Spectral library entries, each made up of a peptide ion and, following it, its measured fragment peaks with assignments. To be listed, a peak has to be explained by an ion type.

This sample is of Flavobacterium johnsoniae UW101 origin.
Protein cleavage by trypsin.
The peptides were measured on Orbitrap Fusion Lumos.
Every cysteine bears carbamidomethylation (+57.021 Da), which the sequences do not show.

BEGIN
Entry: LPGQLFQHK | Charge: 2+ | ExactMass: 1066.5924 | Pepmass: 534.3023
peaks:
110.071 8.6 "imm. H"
129.102 10.1 "y1-H2O"
130.085 7.3 "y1-NH3"
147.112 13.5 "y1"
155.081 8.3 "internal PG"
183.148 15.4 "a2"
186.087 2.9 "internal GQ"
211.143 8.5 "b2"
266.160 12.2 "y2-H2O"
283.139 29.1 "internal PGQ"
284.171 18.9 "y2"
299.171 2.8 "internal GQL"
368.229 3.7 "a4"
392.211 5.8 "y6-NH3++"
394.218 4.0 "y3-H2O"
395.202 5.1 "y3-NH3"
396.223 11.5 "b4"
412.230 6.6 "y3"
429.234 7.7 "y7++"
469.251 13.7 "y8-NH3++"
477.760 100.0 "y8++"
525.295 2.7 "precursor-H2O++"
543.290 4.2 "internal PGQLF"
559.297 19.3 "y4"
671.351 7.6 "internal PGQLFQ"
672.380 23.8 "y5"
783.414 5.1 "y6-NH3"
784.429 5.4 "b7"
800.440 8.9 "y6"
840.439 7.8 "y7-NH3"
857.460 62.5 "y7"
921.490 4.4 "b8"
954.512 22.7 "y8"
END
Match confidence: 99%

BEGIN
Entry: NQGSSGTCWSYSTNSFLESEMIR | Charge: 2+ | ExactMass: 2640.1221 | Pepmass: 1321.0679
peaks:
175.118 23.3 "y1"
226.082 14.5 "b2-NH3"
243.109 31.1 "b2"
271.177 4.1 "y2-NH3"
283.104 7.7 "b3-NH3"
288.203 5.4 "y2"
300.130 9.6 "b3"
347.118 5.2 "internal CW"
370.135 5.2 "b4-NH3"
387.163 8.7 "b4"
406.139 3.5 "internal SGTC"
419.243 24.8 "y3"
456.185 5.1 "b5-H2O"
474.193 3.3 "b5"
548.287 11.6 "y4"
614.257 3.5 "b7-H2O"
635.318 61.6 "y5"
764.360 35.3 "y6"
877.445 37.6 "y7"
1024.512 24.6 "y8"
1111.544 38.3 "y9"
1208.565 5.9 "y10-NH3"
1225.586 38.1 "y10"
1309.610 6.3 "y11-NH3"
1326.635 37.1 "y11"
1413.667 100.0 "y12"
1559.709 6.4 "y13-NH3"
1576.731 49.1 "y13"
1645.740 4.8 "y14-H2O"
1646.736 8.6 "y14-NH3"
1663.762 60.4 "y14"
1849.839 27.7 "y15"
END
Match confidence: 99%

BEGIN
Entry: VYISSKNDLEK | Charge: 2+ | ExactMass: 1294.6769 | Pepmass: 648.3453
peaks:
129.102 7.0 "y1-H2O"
130.086 5.4 "y1-NH3"
136.075 35.9 "imm. Y"
147.113 12.4 "y1"
173.128 1.9 "internal IS-CO"
201.123 3.5 "internal IS"
216.134 1.7 "internal SK"
235.144 70.3 "a2"
249.160 12.2 "internal YI-CO"
258.145 5.0 "y2-H2O"
263.139 59.1 "b2"
276.155 4.9 "y2"
277.155 4.7 "internal YI"
343.161 2.1 "internal NDL"
364.187 2.4 "internal YIS"
376.223 4.2 "b3"
389.240 7.5 "y3"
417.221 2.7 "y7++"
445.205 1.5 "internal SKND"
460.738 14.2 "y8++"
472.204 2.1 "internal NDLE"
504.267 4.0 "y4"
508.275 1.7 "y9-H2O++"
517.280 22.3 "y9++"
589.806 1.6 "y10-H2O++"
598.812 17.9 "y10++"
600.299 4.0 "y5-H2O"
618.310 13.1 "y5"
746.404 9.9 "y6"
815.426 1.8 "y7-H2O"
833.436 24.5 "y7"
902.458 8.4 "y8-H2O"
907.452 5.7 "b8"
920.468 100.0 "y8"
1015.541 6.7 "y9-H2O"
1020.535 2.4 "b9"
1033.552 65.6 "y9"
1149.576 2.2 "b10"
1196.614 7.8 "y10"
END
Match confidence: 99%